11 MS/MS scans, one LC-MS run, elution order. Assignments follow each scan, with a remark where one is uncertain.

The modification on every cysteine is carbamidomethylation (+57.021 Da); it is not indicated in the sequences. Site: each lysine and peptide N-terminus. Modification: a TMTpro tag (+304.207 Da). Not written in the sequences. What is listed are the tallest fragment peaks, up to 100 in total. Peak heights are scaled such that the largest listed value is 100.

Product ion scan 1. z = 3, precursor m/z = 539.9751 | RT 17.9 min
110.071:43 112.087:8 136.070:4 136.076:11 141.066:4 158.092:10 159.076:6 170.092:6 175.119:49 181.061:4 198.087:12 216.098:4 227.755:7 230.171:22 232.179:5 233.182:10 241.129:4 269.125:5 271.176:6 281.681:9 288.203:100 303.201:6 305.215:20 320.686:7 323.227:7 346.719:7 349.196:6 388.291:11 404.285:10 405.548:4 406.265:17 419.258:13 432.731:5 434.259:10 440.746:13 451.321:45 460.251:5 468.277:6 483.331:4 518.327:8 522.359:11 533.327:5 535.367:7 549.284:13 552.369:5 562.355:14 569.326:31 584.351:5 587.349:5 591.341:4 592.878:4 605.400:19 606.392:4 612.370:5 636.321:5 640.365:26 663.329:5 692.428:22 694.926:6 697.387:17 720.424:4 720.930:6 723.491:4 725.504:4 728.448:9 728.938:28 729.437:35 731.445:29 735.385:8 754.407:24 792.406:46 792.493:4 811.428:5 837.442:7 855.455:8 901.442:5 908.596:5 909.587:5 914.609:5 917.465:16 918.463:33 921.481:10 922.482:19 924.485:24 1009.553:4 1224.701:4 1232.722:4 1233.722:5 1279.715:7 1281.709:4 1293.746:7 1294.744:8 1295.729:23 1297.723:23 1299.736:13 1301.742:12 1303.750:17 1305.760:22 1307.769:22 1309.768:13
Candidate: TYAGGTAS[-18.0106]ATK
Posterior probability: 0.35
Also possible: TYAGGTASAT[-18.0106]K 0.30; other 0.35
The site of the modification is ambiguous.
Peaks accounted for (first sequence): 136.076 Y immonium, 303.201 y3-H2O(2+), 305.215 cleaved tag, 346.719 y4(2+), 406.265 b1, 451.321 y1, 552.369 y2, 569.326 b2, 605.400 y3-H2O, 612.370 a3, 640.365 b3, 692.428 y4, 697.387 b4, 754.407 b5, 837.442 b6-H2O, 855.455 b6

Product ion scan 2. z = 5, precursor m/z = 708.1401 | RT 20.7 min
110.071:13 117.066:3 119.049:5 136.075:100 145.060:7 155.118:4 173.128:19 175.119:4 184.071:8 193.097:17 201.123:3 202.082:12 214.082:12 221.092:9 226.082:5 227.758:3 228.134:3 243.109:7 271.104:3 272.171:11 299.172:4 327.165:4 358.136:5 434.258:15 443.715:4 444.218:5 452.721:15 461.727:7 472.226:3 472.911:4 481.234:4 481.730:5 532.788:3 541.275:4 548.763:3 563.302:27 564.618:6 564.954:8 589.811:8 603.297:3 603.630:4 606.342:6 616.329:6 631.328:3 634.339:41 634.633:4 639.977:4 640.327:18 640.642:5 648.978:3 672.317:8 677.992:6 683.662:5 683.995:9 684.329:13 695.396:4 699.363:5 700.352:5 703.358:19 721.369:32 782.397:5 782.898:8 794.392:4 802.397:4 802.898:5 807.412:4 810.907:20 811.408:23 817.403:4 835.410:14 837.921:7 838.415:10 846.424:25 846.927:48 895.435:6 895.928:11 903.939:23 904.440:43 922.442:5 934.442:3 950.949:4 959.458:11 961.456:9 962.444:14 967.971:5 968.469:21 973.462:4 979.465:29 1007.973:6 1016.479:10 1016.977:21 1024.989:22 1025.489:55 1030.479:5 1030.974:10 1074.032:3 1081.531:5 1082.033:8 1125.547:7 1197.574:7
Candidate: EEASNSGYGSSINQDAGFHTNGTGHGNLRPR with an M+2 precursor
Posterior probability: 0.95
Also possible: nothing close
Modified residues: only the fixed ones
Peaks accounted for: 110.071 H immonium, 117.066 int. SG-CO, 136.075 Y immonium, 145.060 int. SG, 173.128 int. SI-CO, 175.119 y1, 184.071 int. SN-H2O, 193.097 int. GY-CO, 201.123 int. SI, 202.082 int. SN, 221.092 int. GY, 228.134 int. IN, 243.109 int. NQ, 272.171 y2, 358.136 int. NQD, 434.258 b1, 472.911 y13(3+), 532.788 y10(2+), 563.302 b2, 564.618 y16(3+), 564.954 y16(3+) iso1, 589.811 y11(2+), 606.342 a3, 616.329 b3-H2O, 631.328 y12-H2O(2+), 634.339 b3, 640.327 y12(2+), 683.662 y19(3+), 683.995 y19(3+) iso1, 684.329 y19(3+) iso2, 695.396 y6-NH3, 700.352 y13-NH3(2+), 703.358 b4-H2O, 721.369 b4, 782.397 y14(2+), 782.898 y14(2+) iso1, 802.397 y15-NH3(2+), 802.898 y15-NH3(2+) iso1, 807.412 a5, 810.907 y15(2+), 811.408 y15(2+) iso1, 817.403 b5-H2O, 835.410 b5, 837.921 y16-NH3(2+), 838.415 y16-NH3(2+) iso1, 846.424 y16(2+), 846.927 y16(2+) iso1, 903.939 y17(2+), 904.440 b6-H2O, 922.442 b6, 959.458 y18-NH3(2+), 961.456 b7-H2O, 962.444 b7-NH3, 967.971 y18(2+), 968.469 y18(2+) iso1, 979.465 b7, 1016.479 y19-NH3(2+), 1016.977 y19-NH3(2+) iso1, 1024.989 y19(2+), 1025.489 y19(2+) iso1, 1081.531 y20(2+), 1082.033 y20(2+) iso1

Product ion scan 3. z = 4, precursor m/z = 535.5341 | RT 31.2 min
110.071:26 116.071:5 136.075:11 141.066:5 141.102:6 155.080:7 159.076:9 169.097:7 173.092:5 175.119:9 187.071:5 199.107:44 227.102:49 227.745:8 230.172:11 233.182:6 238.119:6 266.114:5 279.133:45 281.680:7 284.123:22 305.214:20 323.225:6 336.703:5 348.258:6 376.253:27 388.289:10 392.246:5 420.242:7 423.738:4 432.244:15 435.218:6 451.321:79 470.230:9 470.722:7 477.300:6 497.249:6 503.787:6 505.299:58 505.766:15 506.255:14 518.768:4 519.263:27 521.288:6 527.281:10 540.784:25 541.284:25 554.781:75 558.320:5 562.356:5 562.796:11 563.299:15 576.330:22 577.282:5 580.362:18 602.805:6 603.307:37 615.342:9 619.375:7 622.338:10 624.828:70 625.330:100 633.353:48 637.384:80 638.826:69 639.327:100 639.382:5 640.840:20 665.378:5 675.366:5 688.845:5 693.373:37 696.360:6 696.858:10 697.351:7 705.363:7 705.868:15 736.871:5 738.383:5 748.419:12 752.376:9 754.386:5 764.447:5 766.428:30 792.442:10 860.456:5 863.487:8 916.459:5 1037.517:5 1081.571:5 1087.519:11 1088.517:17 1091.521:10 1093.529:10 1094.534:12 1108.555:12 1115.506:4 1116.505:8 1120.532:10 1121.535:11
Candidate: not identified

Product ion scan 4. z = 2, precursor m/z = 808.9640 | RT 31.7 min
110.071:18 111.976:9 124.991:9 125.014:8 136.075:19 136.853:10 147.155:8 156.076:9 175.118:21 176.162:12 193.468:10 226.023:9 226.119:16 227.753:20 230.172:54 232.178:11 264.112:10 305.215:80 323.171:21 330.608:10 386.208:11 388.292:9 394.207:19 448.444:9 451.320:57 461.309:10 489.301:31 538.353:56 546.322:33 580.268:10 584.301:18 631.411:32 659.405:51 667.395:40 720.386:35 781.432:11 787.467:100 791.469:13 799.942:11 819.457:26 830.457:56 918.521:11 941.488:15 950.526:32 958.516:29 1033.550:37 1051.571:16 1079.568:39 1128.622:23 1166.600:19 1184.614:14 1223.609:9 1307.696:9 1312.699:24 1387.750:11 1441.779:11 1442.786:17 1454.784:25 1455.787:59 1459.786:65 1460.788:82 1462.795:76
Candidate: PSGLQYESK
Posterior probability: 0.99
Also possible: nothing close
Modified residues: only the fixed ones
Peaks accounted for: 136.075 Y immonium, 305.215 cleaved tag, 451.320 y1, 461.309 a2, 489.301 b2, 538.353 y2, 546.322 b3, 631.411 a4, 659.405 b4, 667.395 y3, 787.467 b5, 830.457 y4, 941.488 y5-NH3, 950.526 b6, 958.516 y5, 1051.571 a7, 1079.568 b7, 1128.622 y7, 1166.600 b8

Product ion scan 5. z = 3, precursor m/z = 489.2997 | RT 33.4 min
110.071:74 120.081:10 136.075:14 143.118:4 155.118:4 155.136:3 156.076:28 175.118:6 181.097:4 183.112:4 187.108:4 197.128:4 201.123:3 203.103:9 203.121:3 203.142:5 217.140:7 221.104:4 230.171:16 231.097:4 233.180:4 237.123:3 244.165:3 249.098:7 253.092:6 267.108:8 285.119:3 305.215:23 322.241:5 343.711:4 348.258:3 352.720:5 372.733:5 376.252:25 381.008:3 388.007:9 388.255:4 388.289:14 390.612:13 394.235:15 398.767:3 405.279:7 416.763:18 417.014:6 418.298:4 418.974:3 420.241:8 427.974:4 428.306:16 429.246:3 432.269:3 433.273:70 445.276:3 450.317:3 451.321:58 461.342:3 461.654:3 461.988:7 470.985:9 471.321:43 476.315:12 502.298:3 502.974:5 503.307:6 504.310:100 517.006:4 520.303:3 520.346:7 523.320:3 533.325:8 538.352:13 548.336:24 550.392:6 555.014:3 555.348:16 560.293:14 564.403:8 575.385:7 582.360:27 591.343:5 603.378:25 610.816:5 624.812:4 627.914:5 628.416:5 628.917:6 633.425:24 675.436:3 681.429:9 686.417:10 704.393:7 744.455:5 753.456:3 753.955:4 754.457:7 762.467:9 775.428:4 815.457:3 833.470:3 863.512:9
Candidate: QAVTELS[-18.0106]K
Posterior probability: 0.35
Also possible: other 0.65
Peaks accounted for: 305.215 cleaved tag, 372.733 y4-H2O(2+), 405.279 a1, 433.273 b1, 451.321 y1, 476.315 a2, 504.310 b2, 520.346 y2, 575.385 a3, 603.378 b3, 633.425 y3, 686.417 b4-H2O, 744.455 y4-H2O, 762.467 y4, 815.457 b5-H2O, 833.470 b5, 863.512 y5

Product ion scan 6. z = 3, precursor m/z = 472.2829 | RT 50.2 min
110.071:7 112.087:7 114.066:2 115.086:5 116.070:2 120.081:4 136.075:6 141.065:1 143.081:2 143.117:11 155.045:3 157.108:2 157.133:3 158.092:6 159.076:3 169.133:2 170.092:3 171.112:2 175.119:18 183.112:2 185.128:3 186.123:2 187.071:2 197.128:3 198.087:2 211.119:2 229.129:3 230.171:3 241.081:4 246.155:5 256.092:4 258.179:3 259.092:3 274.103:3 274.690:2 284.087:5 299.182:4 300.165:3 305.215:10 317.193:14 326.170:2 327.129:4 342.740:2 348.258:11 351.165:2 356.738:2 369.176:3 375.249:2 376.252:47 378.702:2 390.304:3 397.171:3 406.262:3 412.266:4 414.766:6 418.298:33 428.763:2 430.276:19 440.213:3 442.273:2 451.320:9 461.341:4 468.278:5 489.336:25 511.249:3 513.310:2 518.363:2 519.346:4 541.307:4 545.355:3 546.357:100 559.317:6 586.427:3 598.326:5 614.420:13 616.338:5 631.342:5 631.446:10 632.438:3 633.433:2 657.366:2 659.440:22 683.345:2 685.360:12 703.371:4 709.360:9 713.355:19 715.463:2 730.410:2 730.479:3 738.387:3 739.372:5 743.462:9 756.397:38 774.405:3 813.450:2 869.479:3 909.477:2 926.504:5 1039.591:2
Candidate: ALGLAS[-18.0106]GELAAR
Posterior probability: 0.85
Also possible: other 0.15
Modified residues: dehydration on S6
Peaks accounted for: 112.087 R-NH3 immonium, 115.086 int. AA-CO, 141.065 int. AS[-18.0106], 143.081 int. AA, 143.117 int. LG-CO, 157.108 y1-H2O, 157.133 int. LA-CO, 158.092 y1-NH3, 159.076 int. GE-CO, 171.112 int. LG, 175.119 y1, 185.128 int. LA, 187.071 int. GE, 198.087 int. AS[-18.0106]G, 229.129 y2-NH3, 246.155 y2, 256.092 int. S[-18.0106]GE, 299.182 y3-H2O, 300.165 y3-NH3, 305.215 cleaved tag, 317.193 y3, 327.129 int. AS[-18.0106]GE, 348.258 a1, 369.176 int. S[-18.0106]GEL, 376.252 b1, 378.702 y8(2+), 412.266 y4-H2O, 430.276 y4, 461.341 a2, 489.336 b2, 518.363 a3, 541.307 y5-H2O, 546.357 b3, 559.317 y5, 598.326 y6-H2O, 616.338 y6, 631.446 a4, 659.440 b4, 685.360 y7, 730.479 b5, 738.387 y8-H2O, 739.372 y8-NH3, 756.397 y8, 869.479 y9, 909.477 y10-NH3, 926.504 y10, 1039.591 y11

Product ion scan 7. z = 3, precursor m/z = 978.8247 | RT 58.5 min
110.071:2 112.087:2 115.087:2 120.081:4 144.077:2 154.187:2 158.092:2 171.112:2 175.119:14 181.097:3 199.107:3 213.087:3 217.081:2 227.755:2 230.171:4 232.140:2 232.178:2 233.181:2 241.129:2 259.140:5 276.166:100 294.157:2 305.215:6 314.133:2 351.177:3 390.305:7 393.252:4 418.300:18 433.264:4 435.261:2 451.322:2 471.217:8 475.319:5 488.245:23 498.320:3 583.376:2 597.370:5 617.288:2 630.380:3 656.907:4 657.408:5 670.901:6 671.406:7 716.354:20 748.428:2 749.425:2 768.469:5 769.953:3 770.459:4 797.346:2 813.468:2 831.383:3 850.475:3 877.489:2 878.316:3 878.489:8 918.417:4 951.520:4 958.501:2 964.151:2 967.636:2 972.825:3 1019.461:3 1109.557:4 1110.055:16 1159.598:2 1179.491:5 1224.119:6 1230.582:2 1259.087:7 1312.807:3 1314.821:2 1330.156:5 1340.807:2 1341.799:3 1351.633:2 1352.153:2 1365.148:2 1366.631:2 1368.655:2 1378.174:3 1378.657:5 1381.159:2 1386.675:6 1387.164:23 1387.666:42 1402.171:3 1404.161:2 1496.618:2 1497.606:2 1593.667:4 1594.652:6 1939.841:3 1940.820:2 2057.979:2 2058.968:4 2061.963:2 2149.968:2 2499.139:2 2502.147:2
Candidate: unassigned

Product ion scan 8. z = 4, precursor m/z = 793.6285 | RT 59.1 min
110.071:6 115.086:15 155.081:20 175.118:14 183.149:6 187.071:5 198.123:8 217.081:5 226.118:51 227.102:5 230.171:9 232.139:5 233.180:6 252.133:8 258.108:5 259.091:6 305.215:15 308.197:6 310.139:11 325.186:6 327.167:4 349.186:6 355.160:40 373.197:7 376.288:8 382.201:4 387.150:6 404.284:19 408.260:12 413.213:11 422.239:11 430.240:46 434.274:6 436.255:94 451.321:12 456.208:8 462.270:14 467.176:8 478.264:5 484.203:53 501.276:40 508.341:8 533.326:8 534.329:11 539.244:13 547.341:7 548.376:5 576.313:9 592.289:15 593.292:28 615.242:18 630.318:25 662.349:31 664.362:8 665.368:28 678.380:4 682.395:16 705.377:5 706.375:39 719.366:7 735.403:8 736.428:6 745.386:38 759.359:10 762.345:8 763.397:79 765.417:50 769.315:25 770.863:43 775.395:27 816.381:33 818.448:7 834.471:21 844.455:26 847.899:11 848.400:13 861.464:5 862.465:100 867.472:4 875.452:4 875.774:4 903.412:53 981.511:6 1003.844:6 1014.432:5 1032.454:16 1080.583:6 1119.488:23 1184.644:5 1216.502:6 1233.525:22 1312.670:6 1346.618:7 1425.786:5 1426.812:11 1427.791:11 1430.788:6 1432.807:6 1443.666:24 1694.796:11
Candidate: MPETVPQEEMPGPPLNSESGEEAPTGR with an M+1 precursor
Posterior probability: 0.98
Also possible: nothing close
Modified residues: only the fixed ones
Peaks accounted for: 155.081 int. PG, 175.118 y1, 187.071 int. GE, 198.123 int. PQ-CO, 217.081 int. SE, 226.118 int. PQ, 227.102 int. PE, 232.139 y2, 252.133 int. PGP, 258.108 int. QE, 259.091 int. EE, 305.215 cleaved tag, 308.197 int. PPL, 325.186 int. VPQ, 327.167 int. APTG, 349.186 int. PGPP, 355.160 int. PQE, 387.150 int. QEE, 408.260 a1, 413.213 y4-NH3, 422.239 int. PPLN, 430.240 y4, 436.255 b1, 462.270 int. PGPPL, 484.203 int. PQEE, 501.276 y5, 576.313 int. PGPPLN, 615.242 int. PQEEM, 630.318 y6, 662.349 b3, 735.403 a4, 745.386 b4-H2O, 759.359 y7, 762.345 y15-NH3(2+), 763.397 b4, 770.863 y15(2+), 816.381 y8, 834.471 a5, 844.455 b5-H2O, 847.899 y17(2+), 848.400 y17(2+) iso1, 862.465 b5, 903.412 y9, 1032.454 y10, 1119.488 y11, 1216.502 y12-NH3, 1233.525 y12, 1346.618 y13, 1443.666 y14, 1694.796 y17

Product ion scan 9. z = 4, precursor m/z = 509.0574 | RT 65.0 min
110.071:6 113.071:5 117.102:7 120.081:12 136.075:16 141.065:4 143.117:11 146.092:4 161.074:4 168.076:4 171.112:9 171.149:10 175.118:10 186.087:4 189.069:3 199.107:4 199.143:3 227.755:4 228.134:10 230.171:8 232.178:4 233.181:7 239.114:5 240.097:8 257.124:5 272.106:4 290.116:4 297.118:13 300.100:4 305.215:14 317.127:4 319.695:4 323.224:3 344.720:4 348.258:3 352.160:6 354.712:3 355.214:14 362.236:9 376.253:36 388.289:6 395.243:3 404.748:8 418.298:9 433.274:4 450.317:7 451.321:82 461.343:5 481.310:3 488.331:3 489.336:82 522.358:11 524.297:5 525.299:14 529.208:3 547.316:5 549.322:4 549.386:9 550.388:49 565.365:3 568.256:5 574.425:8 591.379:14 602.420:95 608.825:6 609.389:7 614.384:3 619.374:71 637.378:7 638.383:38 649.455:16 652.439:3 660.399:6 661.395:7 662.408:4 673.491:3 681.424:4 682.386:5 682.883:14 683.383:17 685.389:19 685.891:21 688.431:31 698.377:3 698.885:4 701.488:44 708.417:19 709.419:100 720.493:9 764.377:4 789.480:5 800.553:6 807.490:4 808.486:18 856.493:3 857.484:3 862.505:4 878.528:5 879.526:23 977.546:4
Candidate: none found

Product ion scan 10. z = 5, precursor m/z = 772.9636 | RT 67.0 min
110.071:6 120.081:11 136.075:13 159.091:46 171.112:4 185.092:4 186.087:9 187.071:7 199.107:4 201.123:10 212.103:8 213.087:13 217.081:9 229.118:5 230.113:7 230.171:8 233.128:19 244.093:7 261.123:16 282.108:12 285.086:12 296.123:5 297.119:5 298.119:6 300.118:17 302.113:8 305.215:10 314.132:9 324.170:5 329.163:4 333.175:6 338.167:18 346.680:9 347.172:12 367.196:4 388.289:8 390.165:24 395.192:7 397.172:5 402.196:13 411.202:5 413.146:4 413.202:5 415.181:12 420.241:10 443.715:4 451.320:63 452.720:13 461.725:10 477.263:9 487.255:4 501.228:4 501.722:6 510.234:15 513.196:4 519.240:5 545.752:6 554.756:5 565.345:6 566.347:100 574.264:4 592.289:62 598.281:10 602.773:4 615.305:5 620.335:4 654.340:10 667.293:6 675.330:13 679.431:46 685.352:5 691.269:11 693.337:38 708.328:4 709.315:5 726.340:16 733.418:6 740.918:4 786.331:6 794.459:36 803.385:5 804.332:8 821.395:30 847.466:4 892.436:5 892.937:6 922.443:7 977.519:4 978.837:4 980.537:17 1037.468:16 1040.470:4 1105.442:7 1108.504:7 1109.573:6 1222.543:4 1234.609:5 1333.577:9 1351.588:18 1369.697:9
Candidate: DGDTQTDAGGEPDSLGQQPTDTPYEWDLDK with an M+1 precursor
Posterior probability: 0.95
Also possible: nothing close
Modified residues: only the fixed ones
Peaks accounted for: 136.075 Y immonium, 159.091 W immonium, 171.112 int. LG, 185.092 int. PD-CO, 186.087 int. GQ, 187.071 int. DA, 199.107 int. PT, 201.123 int. SL, 212.103 int. TQ-H2O, 213.087 int. PD, 217.081 int. DT, 229.118 int. DL, 230.113 int. TQ, 233.128 int. PY-CO, 244.093 int. DAG, 261.123 int. PY, 282.108 int. PDS-H2O, 296.123 int. PTD-H2O, 300.118 int. PDS, 302.113 int. WD, 305.215 cleaved tag, 314.132 int. PTD, 390.165 int. PYE, 413.202 int. PDSL, 415.181 int. PTDT, 420.241 b1, 451.320 y1, 477.263 b2, 566.347 y2, 592.289 b3, 598.281 int. PDSLGQ, 675.330 b4-H2O, 679.431 y3, 685.352 y8(2+), 691.269 int. PYEWD, 693.337 b4, 794.459 y4, 803.385 b5-H2O, 821.395 b5, 892.436 y12(2+), 892.937 y12(2+) iso1, 922.443 b6, 980.537 y5, 1037.468 b7, 1108.504 b8, 1109.573 y6, 1222.543 b10, 1333.577 b11-H2O, 1351.588 b11, 1369.697 y8

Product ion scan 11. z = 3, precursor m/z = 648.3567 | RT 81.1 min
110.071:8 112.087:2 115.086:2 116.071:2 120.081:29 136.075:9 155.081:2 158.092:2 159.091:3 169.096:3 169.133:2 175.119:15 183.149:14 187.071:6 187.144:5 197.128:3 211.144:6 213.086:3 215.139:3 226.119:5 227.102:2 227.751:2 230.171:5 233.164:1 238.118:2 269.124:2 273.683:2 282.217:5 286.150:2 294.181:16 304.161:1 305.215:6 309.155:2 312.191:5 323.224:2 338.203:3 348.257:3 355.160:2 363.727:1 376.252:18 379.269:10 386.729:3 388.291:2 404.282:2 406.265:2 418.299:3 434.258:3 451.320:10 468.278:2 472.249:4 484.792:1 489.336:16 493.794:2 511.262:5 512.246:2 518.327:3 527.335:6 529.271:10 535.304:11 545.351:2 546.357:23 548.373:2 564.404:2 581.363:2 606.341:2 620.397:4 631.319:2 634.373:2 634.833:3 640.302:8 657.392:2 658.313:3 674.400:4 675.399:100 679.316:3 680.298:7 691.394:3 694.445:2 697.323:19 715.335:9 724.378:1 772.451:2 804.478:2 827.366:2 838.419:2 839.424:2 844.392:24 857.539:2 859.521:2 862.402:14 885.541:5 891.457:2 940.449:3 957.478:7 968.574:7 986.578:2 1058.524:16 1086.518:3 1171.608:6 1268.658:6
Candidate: no confident match

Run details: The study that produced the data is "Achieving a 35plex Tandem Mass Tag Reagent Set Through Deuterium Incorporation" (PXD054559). Taxon: Homo sapiens. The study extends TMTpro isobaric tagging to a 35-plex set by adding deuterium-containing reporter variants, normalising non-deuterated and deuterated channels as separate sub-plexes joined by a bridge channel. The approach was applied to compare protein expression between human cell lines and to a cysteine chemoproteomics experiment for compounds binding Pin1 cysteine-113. Recorded for this sample: material: cells. The protein sample was treated with trypsin for digestion. The peptide ions were fragmented by HCD.